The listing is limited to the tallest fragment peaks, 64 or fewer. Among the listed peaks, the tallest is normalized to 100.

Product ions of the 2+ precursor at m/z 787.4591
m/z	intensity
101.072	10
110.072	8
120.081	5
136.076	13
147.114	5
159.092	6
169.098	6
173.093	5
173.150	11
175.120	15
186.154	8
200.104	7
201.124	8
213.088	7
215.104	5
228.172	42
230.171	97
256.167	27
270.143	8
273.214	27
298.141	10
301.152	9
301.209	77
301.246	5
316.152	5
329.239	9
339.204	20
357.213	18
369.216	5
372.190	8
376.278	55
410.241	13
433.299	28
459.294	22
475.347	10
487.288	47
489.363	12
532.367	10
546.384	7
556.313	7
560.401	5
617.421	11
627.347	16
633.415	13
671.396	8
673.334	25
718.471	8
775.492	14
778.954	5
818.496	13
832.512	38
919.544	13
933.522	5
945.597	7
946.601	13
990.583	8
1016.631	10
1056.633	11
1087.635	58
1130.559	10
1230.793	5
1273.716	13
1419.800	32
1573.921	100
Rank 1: (tmt)-AWPATGQTVGK(tmt)
P(correct): 99%
Modified residues: a TMT 6/10/11-plex tag on the N-terminus and a TMT 6/10/11-plex tag on K11
Mass error: +0.4 ppm
Matched intensity: 53%
Bond coverage: 9 of 10
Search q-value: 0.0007
Termini: one end was not made by the enzyme
Residues whose order the peaks leave open: G6-Q7
What each peak is: y1 = 376.278, y2 = 433.299, y3 = 532.367, y4 = 633.415, y6 = 818.496, y7 = 919.544, y8 = 990.583, y9 = 1087.635, y10 = 1273.716, b1 = 301.209, b2 = 487.288, a1 = 273.214, a2 = 459.294, parent-NH3 2+ = 778.954, parent = 1573.921, immonium Q = 101.072, immonium W = 159.092, whole tag = 230.171

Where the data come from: Sample from Cupriavidus necator H16. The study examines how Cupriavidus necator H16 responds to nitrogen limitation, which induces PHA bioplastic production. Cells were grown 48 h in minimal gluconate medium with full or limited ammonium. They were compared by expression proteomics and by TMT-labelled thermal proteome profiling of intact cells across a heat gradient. Sample conditions: strain: H16; material: cells. Peptides were generated by digestion with trypsin. Spectrometer: Q Exactive. These are deconvoluted peaks, so an ion of higher charge, the precursor included, can appear at its 1+ m/z.